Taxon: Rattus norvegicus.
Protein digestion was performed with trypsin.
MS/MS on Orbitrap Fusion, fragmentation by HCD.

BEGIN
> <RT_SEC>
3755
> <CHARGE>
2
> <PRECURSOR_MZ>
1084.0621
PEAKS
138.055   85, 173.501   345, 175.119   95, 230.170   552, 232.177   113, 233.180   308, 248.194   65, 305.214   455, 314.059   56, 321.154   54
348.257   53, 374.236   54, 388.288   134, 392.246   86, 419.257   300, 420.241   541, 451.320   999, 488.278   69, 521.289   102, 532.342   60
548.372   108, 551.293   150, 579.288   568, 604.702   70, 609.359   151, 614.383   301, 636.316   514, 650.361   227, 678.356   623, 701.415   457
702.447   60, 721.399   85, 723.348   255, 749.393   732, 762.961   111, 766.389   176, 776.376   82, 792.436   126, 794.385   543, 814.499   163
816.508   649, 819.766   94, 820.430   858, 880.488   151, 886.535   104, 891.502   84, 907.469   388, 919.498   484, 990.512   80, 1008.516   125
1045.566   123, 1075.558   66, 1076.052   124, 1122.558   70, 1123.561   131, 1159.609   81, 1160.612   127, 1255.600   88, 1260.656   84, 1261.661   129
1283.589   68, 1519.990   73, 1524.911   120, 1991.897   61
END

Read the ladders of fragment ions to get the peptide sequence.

Precursor m/z 1084.0621, charge 2+, neutral mass 2166.110 Da.

From a start of water plus a proton (19.018), the y ions read from the C-terminal end:
y1 451.320: +432.302 = K(+304.21)
y2 614.383: +163.063 = Y
y3 701.415: +87.032 = S
y4 814.499: +113.084 = L/I
y6 1045.566: +231.067 = possibly A + C(+57.02) (order not shown)
y7 1159.609: +114.043 = N
y8 1260.656: +101.047 = T
Delta (MH+ - last y): 906.46 = a gap that this step does not resolve

b-ion ladder, read starting at the N-terminus, from a single proton (1.007):
b1 420.241: +419.234 = D with the terminal +304.21
b2 521.289: +101.048 = T
b3 636.316: +115.027 = D
b4 723.348: +87.032 = S
b5 794.385: +71.037 = A
b6 907.469: +113.084 = L/I
b7 1008.516: +101.047 = T
b8 1122.558: +114.042 = N

Partial sequence: [TMTpro]-DTDSALTN{231.067}LSYK[TMTpro]. L stands for leucine or isoleucine, which have the same mass.

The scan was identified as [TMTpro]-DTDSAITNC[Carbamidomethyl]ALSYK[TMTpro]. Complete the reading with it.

231.067: C[Carbamidomethyl]A, 231.068 by calculation
Peptide mass: 2166.112 Da (calculated).

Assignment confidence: confident, 99%
Peak assignments:
mz,ion
305.214,cleaved tag
392.246,a1
420.241,b1
451.320,y1
521.289,b2
614.383,y2
636.316,b3
701.415,y3
723.348,b4
766.389,a5
776.376,b5-H2O
794.385,b5
814.499,y4
907.469,b6
990.512,b7-H2O
1008.516,b7
1045.566,y6
1075.558,parent-NH3²⁺
1076.052,parent-NH3²⁺ M+1
1122.558,b8
1159.609,y7
1260.656,y8
1261.661,y8 M+1